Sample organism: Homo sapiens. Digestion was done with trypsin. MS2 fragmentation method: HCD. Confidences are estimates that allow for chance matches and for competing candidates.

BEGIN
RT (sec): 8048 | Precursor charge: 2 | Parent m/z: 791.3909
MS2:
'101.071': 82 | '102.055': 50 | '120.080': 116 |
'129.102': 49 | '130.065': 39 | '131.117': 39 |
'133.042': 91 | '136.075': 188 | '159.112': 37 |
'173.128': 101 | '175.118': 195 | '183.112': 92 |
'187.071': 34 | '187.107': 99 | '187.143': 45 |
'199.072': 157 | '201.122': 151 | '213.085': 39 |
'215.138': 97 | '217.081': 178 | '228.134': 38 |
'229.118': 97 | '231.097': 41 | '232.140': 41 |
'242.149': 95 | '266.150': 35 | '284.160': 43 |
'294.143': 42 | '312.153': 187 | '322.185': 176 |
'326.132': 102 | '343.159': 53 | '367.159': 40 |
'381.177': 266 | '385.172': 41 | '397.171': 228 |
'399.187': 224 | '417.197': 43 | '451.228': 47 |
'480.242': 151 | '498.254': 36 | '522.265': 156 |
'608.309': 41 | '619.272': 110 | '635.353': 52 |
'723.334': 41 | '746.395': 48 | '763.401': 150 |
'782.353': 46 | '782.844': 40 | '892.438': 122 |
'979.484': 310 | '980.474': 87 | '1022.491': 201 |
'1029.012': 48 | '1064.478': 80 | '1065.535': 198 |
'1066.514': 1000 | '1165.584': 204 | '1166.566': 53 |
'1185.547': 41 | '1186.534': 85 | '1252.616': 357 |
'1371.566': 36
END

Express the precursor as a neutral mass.
1580.767 Da [(m/z − 1.00728) × 2].

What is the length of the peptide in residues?
It contains 14 residues.

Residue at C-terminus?
Arginine (R)

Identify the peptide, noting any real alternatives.
ESISVSSEQLAQ[Deamidated]FR - very high

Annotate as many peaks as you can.
Q immonium 101.071 | a1 102.055 | F immonium 120.080 | int SV-CO 159.112 | int SI-CO 173.128 | y1 175.118 | int SI-H2O 183.112 | int SV 187.107 | b2-H2O 199.072 | int SI 201.122 | b2 217.081 | int QL 242.149 | b3-H2O 312.153 | y2 322.185 | b4-H2O 399.187 | b4 417.197 | y3 451.228 | b5-H2O 498.254 | y4 522.265 | y5 635.353 | y6 763.401 | y8 979.484 | y9 1066.514 | y10 1165.584 | y11 1252.616

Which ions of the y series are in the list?
y1, y2, y3, y4, y5, y6, y8, y9, y10 and y11.